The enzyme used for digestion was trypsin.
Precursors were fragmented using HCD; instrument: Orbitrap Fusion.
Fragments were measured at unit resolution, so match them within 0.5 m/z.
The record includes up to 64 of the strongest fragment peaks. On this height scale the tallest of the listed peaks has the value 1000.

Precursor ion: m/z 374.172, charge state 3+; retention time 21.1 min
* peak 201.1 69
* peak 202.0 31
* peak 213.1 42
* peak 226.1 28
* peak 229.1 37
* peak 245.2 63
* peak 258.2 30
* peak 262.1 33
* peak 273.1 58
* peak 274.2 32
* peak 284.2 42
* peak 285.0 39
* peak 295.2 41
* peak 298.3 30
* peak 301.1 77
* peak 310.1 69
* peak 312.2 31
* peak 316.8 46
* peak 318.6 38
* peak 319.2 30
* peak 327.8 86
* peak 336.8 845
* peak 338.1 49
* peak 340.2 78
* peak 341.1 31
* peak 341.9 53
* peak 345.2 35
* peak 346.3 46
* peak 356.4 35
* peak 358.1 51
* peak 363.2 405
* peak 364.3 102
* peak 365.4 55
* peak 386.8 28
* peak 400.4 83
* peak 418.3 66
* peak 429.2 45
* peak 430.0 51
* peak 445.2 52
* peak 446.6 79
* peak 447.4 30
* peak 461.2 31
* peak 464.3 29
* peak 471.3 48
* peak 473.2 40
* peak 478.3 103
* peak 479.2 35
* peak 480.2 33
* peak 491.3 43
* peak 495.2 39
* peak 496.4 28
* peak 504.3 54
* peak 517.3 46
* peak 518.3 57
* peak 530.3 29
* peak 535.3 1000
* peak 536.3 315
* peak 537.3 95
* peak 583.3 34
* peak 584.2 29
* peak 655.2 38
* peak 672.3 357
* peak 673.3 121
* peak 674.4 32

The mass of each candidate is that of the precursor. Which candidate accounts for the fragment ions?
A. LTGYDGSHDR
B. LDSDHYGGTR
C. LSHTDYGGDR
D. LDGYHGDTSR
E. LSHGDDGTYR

LDGYHGDTSR, option D.

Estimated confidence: 0.99
Annotation:
m/z 363.2: y3
m/z 478.3: y4
m/z 535.3: y5
m/z 672.3: y6
m/z 336.8: y6++
m/z 229.1: b2
m/z 327.8: y6-H2O++
m/z 364.3: y3 13C
m/z 479.2: y4 13C
m/z 536.3: y5 13C
m/z 673.3: y6 13C